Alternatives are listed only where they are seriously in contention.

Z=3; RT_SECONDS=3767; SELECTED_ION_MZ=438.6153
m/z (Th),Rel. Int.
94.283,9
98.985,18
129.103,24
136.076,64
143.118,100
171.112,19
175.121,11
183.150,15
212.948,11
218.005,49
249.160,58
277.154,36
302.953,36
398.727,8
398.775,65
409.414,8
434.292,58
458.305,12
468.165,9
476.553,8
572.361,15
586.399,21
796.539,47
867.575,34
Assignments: y_1 (175.121), y_4 (458.305), y_5 (586.399), y_7 (796.539), y_7^2 (398.775), y_8 (867.575), y_8^2 (434.292), y_10^2 (572.361), b_2 (171.112), a_2 (143.118), internal YI-CO (249.160), internal YI (277.154), Imm-Y (136.076)
Possible identities:
1) AVYIAPLKALVR (99%)
Mass error: +0.7 ppm | Bonds covered: 6 of 11 | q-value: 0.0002 | Protein match: Activating signal cointegrator 1 complex subunit 3 (ASCC3, Q8N3C0) | Location: 1375-1386 | Order taken from the database: A1-V2, Y3-I4, P6-L7, A9-V11

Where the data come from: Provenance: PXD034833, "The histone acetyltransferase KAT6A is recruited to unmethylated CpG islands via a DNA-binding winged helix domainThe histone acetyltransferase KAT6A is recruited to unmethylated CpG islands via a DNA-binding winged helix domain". Source organism: Homo sapiens. Sample conditions: strain: HEK293; material: cells; extract: FLAG immunoprecipitation. The peptides come from proteins digested with trypsin. Spectra were recorded on Q Exactive HF using HCD fragmentation.